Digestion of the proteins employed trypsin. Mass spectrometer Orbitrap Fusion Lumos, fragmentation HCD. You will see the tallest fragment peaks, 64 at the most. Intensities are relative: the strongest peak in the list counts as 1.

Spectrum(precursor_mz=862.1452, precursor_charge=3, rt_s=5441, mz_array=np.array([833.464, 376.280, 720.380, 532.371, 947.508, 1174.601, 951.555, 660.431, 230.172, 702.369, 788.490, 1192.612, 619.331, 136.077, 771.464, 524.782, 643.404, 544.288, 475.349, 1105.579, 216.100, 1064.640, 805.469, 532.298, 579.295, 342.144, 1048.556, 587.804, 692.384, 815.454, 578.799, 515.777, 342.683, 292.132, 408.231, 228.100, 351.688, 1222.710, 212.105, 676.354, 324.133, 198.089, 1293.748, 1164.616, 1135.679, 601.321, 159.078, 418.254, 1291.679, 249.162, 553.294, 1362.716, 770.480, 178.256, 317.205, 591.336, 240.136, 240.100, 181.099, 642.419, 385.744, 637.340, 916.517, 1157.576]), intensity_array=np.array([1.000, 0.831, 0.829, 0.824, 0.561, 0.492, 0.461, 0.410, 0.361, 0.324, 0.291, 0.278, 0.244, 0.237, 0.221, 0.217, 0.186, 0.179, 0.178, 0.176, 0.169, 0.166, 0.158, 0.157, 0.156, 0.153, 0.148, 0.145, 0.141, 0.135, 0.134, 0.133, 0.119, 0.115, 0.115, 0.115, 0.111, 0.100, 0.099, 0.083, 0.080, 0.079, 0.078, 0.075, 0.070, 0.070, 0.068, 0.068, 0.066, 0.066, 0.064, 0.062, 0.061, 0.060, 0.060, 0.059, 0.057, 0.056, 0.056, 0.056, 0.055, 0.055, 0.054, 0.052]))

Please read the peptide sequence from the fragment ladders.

The precursor has m/z 862.1452 and charge 3+, which gives a neutral mass of 2583.414 Da.

y series read C-terminus first; origin at water plus a proton (19.018):
y1 376.280: +357.262 = K(+229.16)
y2 475.349: +99.069 = V
y3 532.371: +57.022 = G
y4 660.431: +128.060 = Q
y5 788.490: +128.059 = Q
y6 951.555: +163.065 = Y
y7 1064.640: +113.085 = L/I
y8 1135.679: +71.039 = A
y9 1222.710: +87.031 = S
y10 1293.748: +71.038 = A
Spacing between the final y ion and MH+: 1290.67 = a gap, not read here

b ladder from the N-terminus, baseline proton = 1.007:
b1 317.205: +316.198 = S with the terminal +229.16
b2 418.254: +101.049 = T
b3 532.298: +114.044 = N
b4 619.331: +87.033 = S
b5 720.380: +101.049 = T
b6 833.464: +113.084 = L/I
b7 947.508: +114.044 = N
b8 1048.556: +101.048 = T
b9 1105.579: +57.023 = G
b10 1192.612: +87.033 = S
b11 1291.679: +99.067 = V
b12 1362.716: +71.037 = A

The assignment is (tmt)-STNSTINTGSVASALYQQGVK(tmt), and calculation gives its mass as 2583.391 Da. The mass differences alone cannot distinguish L from I.

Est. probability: 0.99
Assigned peaks: {"376.280": "y1+", "475.349": "y2+", "532.371": "y3+", "660.431": "y4+", "788.490": "y5+", "951.555": "y6+", "1064.640": "y7+", "1135.679": "y8+", "1222.710": "y9+", "1293.748": "y10+", "317.205": "b1+", "418.254": "b2+", "532.298": "b3+", "619.331": "b4+", "720.380": "b5+", "833.464": "b6+", "947.508": "b7+", "1048.556": "b8+", "1105.579": "b9+", "1192.612": "b10+", "1291.679": "b11+", "1362.716": "b12+", "642.419": "y4-H2O+", "643.404": "y4-NH3+", "771.464": "y5-NH3+", "601.321": "b4-H2O+", "702.369": "b5-H2O+", "815.454": "b6-H2O+", "1174.601": "b10-H2O+", "591.336": "a4+", "692.384": "a5+", "805.469": "a6+", "1164.616": "a10+", "159.078": "TG internal", "198.089": "TN-H2O internal", "216.100": "TN internal", "292.132": "YQ internal", "136.077": "imm Y", "230.172": "tag ion"}